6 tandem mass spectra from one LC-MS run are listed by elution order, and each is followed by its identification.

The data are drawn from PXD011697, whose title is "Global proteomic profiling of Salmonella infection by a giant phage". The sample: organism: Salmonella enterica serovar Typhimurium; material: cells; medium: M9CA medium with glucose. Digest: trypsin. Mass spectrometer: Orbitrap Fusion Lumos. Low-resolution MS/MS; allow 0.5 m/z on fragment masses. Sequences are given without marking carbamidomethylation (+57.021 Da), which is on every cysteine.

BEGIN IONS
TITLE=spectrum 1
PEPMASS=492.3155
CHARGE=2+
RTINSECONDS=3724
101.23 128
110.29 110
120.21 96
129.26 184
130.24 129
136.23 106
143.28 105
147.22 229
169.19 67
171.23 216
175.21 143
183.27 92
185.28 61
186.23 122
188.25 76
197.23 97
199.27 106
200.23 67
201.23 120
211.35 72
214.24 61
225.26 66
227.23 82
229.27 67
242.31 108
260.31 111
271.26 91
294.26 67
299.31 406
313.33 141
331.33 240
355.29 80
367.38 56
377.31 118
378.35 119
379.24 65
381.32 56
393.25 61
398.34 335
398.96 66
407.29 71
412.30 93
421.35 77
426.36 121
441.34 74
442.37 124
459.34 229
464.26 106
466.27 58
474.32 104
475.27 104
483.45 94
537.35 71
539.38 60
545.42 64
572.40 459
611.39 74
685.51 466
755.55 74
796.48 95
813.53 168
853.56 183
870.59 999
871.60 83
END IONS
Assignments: 147.22 is y(1)+; 260.31 is y(2)+; 331.33 is y(3)+; 459.34 is y(4)+; 572.40 is y(5)+; 685.51 is y(6)+; 813.53 is y(7)+; 407.29 is y(7)++; 870.59 is y(8)+; 171.23 is b(2)+; 299.31 is b(3)+; 412.30 is b(4)+; 129.26 is y(1)-H2O+; 242.31 is y(2)-H2O+; 313.33 is y(3)-H2O+; 441.34 is y(4)-H2O+; 442.37 is y(4)-NH3+; 853.56 is y(8)-NH3+; 143.28 is a(2)+; 271.26 is a(3)+; 483.45 is precursor-H2O++; 871.60 is y(8)+ isotope
Interpretation: IGQLLQALK
Estimated probability: 99%

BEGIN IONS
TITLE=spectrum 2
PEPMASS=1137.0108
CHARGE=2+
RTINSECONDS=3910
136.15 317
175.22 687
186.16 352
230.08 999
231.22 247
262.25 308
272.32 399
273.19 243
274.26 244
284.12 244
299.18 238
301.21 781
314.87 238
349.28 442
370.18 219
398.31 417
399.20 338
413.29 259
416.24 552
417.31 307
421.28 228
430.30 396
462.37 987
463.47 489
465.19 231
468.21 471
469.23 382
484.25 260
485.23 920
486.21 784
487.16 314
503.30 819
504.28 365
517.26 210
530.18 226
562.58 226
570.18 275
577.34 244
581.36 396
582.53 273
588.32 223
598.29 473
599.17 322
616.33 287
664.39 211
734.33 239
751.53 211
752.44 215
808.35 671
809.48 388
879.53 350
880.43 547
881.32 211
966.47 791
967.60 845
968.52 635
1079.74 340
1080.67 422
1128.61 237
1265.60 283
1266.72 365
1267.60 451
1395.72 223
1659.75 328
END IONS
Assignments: 175.22 is y(1)+; 262.25 is y(2)+; 349.28 is y(3)+; 462.37 is y(4)+; 577.34 is y(5)+; 664.39 is y(6)+; 751.53 is y(7)+; 808.35 is y(8)+; 879.53 is y(9)+; 966.47 is y(10)+; 1265.60 is y(13)+; 230.08 is b(2)+; 301.21 is b(3)+; 416.24 is b(4)+; 503.30 is b(5)+; 616.33 is b(6)+; 880.43 is b(8)+; 734.33 is y(7)-NH3+; 284.12 is b(3)-NH3+; 398.31 is b(4)-H2O+; 485.23 is b(5)-H2O+; 598.29 is b(6)-H2O+; 588.32 is a(6)+; 1079.74 is y(11)+ or y(22)++; 136.15 is Imm-Y; 504.28 is b(5)+ isotope; 809.48 is y(8)+ isotope; 881.32 is b(8)+ isotope
Interpretation: DNADSIYTGAGEISAGSSDLSSR
Estimated probability: 99%

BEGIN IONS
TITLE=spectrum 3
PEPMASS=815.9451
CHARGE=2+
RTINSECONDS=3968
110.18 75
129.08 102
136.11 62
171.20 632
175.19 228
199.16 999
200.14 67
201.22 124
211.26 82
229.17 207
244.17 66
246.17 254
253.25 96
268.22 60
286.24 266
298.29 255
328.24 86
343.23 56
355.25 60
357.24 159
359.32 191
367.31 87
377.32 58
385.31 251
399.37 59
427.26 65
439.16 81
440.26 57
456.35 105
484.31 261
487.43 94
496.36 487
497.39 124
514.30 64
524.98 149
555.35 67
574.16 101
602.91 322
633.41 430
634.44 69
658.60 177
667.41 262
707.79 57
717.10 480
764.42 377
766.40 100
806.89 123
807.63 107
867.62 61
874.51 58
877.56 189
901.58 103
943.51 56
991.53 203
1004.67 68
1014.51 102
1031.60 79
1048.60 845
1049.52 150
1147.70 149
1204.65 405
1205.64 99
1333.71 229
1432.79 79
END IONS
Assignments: 175.19 is y(1)+; 246.17 is y(2)+; 359.32 is y(3)+; 496.36 is y(4)+; 633.41 is y(5)+; 764.42 is y(6)+; 877.56 is y(7)+; 991.53 is y(8)+; 1048.60 is y(9)+; 524.98 is y(9)++; 1147.70 is y(10)+; 1204.65 is y(11)+; 602.91 is y(11)++; 1333.71 is y(12)+; 667.41 is y(12)++; 1432.79 is y(13)+; 717.10 is y(13)++; 766.40 is y(14)++; 199.16 is b(2)+; 298.29 is b(3)+; 427.26 is b(4)+; 484.31 is b(5)+; 867.62 is b(9)+; 229.17 is y(2)-NH3+; 1031.60 is y(9)-NH3+; 658.60 is y(12)-H2O++; 171.20 is a(2)+; 399.37 is a(4)+; 456.35 is a(5)+; 555.35 is a(6)+; 806.89 is precursor-H2O++; 110.18 is Imm-H; 497.39 is y(4)+ isotope; 634.44 is y(5)+ isotope; 1049.52 is y(9)+ isotope; 1205.64 is y(11)+ isotope
Interpretation: VVVEGVGNLMHHIAR
Estimated probability: 99%

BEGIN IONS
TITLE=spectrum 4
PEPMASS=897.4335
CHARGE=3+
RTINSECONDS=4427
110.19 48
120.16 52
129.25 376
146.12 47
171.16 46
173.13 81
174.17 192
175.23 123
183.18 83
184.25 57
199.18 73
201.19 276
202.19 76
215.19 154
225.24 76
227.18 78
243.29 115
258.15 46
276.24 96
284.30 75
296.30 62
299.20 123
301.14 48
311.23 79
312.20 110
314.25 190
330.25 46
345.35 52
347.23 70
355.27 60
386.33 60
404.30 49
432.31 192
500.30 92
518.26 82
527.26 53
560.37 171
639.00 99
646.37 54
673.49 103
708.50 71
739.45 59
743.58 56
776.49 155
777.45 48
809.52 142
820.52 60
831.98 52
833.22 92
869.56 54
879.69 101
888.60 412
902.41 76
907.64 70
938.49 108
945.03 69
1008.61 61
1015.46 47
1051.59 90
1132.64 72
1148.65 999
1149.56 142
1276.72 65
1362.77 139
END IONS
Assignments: 175.23 is y(1)+; 345.35 is y(3)+; 432.31 is y(4)+; 560.37 is y(6)+; 673.49 is y(7)+; 820.52 is y(8)+; 907.64 is y(9)+; 1008.61 is y(10)+; 1362.77 is y(13)+; 831.98 is y(15)++; 945.03 is y(17)++; 1132.64 is y(21)++; 201.19 is b(2)+; 314.25 is b(3)+; 215.19 is y(2)-NH3+; 183.18 is b(2)-H2O+; 296.30 is b(3)-H2O+; 833.22 is b(15)-H2O++; 173.13 is a(2)+ or y(3)++; 110.19 is Imm-H; 120.16 is Imm-F
Interpretation: EALLGCASPEHYPEQTSFLGASIGR
Estimated probability: 99%

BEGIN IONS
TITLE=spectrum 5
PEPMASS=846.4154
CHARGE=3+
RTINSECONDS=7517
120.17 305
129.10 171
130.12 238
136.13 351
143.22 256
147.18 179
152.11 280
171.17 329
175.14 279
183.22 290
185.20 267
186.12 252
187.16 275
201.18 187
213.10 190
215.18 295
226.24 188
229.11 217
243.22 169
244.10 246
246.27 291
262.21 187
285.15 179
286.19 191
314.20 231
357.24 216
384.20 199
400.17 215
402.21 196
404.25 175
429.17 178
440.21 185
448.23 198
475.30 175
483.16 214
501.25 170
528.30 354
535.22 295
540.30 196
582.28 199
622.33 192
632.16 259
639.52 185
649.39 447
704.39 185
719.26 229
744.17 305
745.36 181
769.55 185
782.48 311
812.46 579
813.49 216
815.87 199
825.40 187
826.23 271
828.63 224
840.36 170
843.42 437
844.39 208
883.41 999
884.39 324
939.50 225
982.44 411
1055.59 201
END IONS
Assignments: 147.18 is y(1)+; 246.27 is y(2)+; 448.23 is y(4)+; 535.22 is y(5)+; 649.39 is y(6)+; 812.46 is y(7)+; 883.41 is y(8)+; 982.44 is y(9)+; 171.17 is b(2)+; 285.15 is b(3)+; 400.17 is b(4)+; 528.30 is b(5)+; 843.42 is b(8)+; 1055.59 is b(10)+; 130.12 is y(1)-NH3+; 782.48 is y(15)-H2O++; 825.40 is b(8)-H2O+; 939.50 is b(9)-NH3+; 769.55 is b(15)-H2O++; 143.22 is a(2)+; 136.13 is Imm-Y; 813.49 is y(7)+ isotope; 844.39 is b(8)+ isotope; 884.39 is y(8)+ isotope
Interpretation: VANDQSIDLVVDANTVAYNSSDVK
Estimated probability: 99%

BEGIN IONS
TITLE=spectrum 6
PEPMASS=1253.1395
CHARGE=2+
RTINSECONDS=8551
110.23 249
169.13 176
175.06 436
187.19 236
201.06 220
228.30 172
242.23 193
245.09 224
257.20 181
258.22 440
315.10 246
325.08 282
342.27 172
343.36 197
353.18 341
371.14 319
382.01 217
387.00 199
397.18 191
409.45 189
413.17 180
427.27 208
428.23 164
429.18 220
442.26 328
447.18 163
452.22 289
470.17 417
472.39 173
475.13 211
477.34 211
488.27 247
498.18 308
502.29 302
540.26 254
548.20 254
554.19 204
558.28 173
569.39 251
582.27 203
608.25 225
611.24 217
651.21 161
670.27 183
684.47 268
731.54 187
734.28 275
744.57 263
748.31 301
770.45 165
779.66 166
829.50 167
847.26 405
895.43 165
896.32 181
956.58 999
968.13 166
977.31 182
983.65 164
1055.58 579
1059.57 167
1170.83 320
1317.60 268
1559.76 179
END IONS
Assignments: 175.06 is y(1)+; 502.29 is y(4)+; 744.57 is y(6)+; 956.58 is y(8)+; 1055.58 is y(9)+; 1170.83 is y(10)+; 1317.60 is y(11)+; 1559.76 is y(13)+; 201.06 is b(2)+; 258.22 is b(3)+; 371.14 is b(4)+; 470.17 is b(5)+; 569.39 is b(6)+; 684.47 is b(7)+; 847.26 is b(8)+; 1059.57 is b(10)+; 353.18 is b(4)-H2O+; 452.22 is b(5)-H2O+; 829.50 is b(8)-H2O+; 442.26 is a(5)+
Interpretation: EAGIVVDYVLEFDVPDELIVDR
Estimated probability: 99%